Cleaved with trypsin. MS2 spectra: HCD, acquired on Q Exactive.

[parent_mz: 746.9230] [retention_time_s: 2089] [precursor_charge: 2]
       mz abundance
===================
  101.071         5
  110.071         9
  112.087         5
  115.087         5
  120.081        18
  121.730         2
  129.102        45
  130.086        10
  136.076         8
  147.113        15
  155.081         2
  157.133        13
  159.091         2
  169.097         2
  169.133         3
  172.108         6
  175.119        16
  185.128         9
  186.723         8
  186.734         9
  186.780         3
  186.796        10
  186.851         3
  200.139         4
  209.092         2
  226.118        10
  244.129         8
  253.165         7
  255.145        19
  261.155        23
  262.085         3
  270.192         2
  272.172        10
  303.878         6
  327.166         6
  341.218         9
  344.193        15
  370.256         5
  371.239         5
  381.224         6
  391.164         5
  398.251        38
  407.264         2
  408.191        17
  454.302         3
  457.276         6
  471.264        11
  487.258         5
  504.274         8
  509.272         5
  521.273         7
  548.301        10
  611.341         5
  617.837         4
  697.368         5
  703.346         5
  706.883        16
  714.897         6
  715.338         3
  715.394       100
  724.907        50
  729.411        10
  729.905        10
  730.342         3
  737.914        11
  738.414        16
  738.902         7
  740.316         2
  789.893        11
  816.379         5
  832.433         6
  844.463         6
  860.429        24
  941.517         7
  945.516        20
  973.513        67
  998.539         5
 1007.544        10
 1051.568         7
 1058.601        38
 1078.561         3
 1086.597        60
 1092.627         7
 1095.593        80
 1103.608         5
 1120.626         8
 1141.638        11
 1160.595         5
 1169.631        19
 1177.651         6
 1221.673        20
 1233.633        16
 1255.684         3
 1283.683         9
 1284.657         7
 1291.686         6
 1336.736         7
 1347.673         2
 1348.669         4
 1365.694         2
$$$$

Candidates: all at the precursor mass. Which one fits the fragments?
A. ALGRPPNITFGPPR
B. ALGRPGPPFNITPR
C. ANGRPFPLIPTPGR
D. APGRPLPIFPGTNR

Result: B, ALGRPGPPFNITPR. Counting the matched b and y ions gives 9 for A, 15 for B, 1 for C and 3 for D.

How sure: secure, 99%
Fragment ions:
175.119: y1
272.172: y2
844.463: y7
941.517: y8
471.264: y8^2+
998.539: y9
1095.593: y10
548.301: y10^2+
185.128: b2
398.251: b4
1007.544: b10
504.274: b10^2+
1120.626: b11
1221.673: b12
611.341: b12^2+
255.145: y2-17
1078.561: y10-17
617.837: y11-17^2+
1291.686: y12-17
381.224: b4-17
729.411: b8-17
1103.608: b11-17
157.133: a2
370.256: a4
1092.627: a11
737.914: parent-18^2+
738.414: parent-17^2+
112.087: imm R-17
120.081: imm F
Further peaks fit a co-eluting peptide: IRYYTYLIM(+15.99)NK, charge 2, m/z 747.40; its peaks: y1 147.113, y2 261.155, b2 270.192, y3 408.191, y4 521.273, b5 697.368, b6 860.429, b7 973.513, b8 1086.597, b9 1233.633, b10 1347.673